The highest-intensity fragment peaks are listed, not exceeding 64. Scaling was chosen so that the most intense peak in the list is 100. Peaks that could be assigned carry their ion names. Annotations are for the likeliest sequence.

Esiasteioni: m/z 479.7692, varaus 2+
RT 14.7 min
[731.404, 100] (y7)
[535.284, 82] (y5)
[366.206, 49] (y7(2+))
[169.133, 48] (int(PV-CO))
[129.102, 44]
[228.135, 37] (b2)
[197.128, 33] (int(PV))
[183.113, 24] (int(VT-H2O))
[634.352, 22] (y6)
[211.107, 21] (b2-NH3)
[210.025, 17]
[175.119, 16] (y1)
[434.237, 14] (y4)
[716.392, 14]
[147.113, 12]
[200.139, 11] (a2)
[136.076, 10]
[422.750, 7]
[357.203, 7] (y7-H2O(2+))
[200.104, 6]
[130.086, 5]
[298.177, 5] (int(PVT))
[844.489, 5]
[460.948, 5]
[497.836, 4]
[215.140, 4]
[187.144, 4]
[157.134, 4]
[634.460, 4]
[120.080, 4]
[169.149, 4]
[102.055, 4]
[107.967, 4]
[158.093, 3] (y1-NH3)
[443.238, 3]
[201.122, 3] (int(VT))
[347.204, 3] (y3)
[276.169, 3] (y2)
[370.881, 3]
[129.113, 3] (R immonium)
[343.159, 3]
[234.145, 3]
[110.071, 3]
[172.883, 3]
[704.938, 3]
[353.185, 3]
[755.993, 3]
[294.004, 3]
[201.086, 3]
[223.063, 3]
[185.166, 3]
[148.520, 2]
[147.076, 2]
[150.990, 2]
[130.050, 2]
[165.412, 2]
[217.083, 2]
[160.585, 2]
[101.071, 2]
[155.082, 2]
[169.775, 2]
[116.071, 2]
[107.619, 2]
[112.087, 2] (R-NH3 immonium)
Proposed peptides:
#1 LNPVTSATR 0.98
Mods: none
Molecular formula: C40H71N13O14
Explained intensity: 69%
Bonds covered: 7 of 8
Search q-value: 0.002
Measured neutral mass: 957.524 Da
Order not fixed by the main ion series: L1-N2

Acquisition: Proteolysis was carried out with trypsin. Which instrument? Orbitrap Fusion Lumos.